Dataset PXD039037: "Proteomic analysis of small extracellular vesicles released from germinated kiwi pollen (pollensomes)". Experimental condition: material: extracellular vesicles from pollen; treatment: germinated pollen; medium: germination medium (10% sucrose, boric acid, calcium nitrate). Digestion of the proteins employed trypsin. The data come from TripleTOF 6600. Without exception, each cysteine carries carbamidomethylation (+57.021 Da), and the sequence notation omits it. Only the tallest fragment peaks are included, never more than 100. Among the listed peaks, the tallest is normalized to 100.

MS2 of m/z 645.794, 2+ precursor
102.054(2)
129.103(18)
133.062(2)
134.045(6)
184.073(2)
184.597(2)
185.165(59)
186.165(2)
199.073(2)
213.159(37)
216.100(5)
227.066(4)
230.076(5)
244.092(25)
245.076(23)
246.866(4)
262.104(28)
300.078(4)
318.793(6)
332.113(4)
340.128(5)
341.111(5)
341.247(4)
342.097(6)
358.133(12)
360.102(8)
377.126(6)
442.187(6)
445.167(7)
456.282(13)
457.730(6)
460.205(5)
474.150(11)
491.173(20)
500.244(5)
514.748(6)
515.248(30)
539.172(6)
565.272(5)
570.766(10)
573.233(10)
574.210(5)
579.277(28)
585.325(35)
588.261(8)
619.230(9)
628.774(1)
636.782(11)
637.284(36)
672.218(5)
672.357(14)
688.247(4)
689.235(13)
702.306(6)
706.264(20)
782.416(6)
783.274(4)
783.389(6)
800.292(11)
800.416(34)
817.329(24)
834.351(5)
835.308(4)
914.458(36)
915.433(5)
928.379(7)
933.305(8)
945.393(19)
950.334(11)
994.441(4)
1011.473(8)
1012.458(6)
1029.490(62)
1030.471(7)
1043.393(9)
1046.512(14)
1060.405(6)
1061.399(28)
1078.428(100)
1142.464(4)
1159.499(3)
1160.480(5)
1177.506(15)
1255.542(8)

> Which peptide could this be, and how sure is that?
LVKDESQNDQD 99%

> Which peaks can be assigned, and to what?
E immonium	102.054
y1	134.045
a2	185.165
b2	213.159
internal-SQ	216.100
internal-ND	230.076
y2-H2O	244.092
y2-NH3	245.076
y2	262.104
internal-QND	358.133
y3-NH3	360.102
y3	377.126
internal-SQND	445.167
b4	456.282
b8^2	457.730
internal-KDES	460.205
y4-NH3	474.150
y4	491.173
b9^2	515.248
b10-NH3^2	570.766
b10^2	579.277
b5	585.325
y5	619.230
precursor-NH3^2	637.284
b6	672.357
y6-H2O	688.247
y6-NH3	689.235
y6	706.264
b7-NH3	783.389
b7	800.416
y7	835.308
b8	914.458
y8-NH3	933.305
y8	950.334
b9-H2O	1011.473
b9-NH3	1012.458
b9	1029.490
y9-NH3	1061.399
y9	1078.428
y10-H2O	1159.499
y10-NH3	1160.480
y10	1177.506

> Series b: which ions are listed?
b2, b4, b5, b6, b7, b8, b9 and b10.